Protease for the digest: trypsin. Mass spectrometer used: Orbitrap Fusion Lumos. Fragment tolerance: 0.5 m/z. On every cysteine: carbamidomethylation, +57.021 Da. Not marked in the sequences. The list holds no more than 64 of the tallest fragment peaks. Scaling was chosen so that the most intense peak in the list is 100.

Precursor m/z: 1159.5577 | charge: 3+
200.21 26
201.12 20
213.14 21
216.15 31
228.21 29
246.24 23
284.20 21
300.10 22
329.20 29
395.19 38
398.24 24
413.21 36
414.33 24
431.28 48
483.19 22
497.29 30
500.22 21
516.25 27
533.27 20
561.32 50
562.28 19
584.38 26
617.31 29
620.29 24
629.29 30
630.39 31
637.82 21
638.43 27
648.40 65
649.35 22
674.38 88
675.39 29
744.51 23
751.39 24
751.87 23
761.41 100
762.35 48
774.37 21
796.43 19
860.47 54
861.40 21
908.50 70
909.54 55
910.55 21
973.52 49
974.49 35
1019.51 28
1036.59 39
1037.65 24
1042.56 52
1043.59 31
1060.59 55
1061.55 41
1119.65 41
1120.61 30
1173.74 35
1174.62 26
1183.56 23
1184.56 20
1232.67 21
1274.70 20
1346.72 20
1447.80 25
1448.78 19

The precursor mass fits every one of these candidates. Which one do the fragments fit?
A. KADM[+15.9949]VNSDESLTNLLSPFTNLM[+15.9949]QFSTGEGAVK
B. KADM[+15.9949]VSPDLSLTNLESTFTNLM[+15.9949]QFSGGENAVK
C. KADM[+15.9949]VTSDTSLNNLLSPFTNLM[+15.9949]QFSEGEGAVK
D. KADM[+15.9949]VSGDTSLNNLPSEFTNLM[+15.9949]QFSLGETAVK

It is B, KADM[+15.9949]VSPDLSLTNLESTFTNLM[+15.9949]QFSGGENAVK. Matched b and y ion counts: 5 for A, 20 for B, 5 for C and 5 for D.

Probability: 99%
Fragment annotation:
200.21: b2
216.15: y4^2
228.21: y2-H2O
246.24: y2
413.21: y4-H2O
431.28: y4
561.32: b5
562.28: b5 isotope
617.31: y6
630.39: b6-H2O
637.82: b12^2
648.40: b6
649.35: b6 isotope
674.38: y7
675.39: y7 isotope
751.39: b14^2
761.41: y8
762.35: y8 isotope
860.47: b8
861.40: b8 isotope
908.50: y9
973.52: b9
974.49: b9 isotope
1019.51: y10-NH3
1036.59: y10
1037.65: y10 isotope
1042.56: b10-H2O
1043.59: b10-H2O isotope
1060.59: b10
1061.55: b10 isotope
1173.74: b11
1174.62: b11 isotope
1183.56: y11
1184.56: y11 isotope
1274.70: b12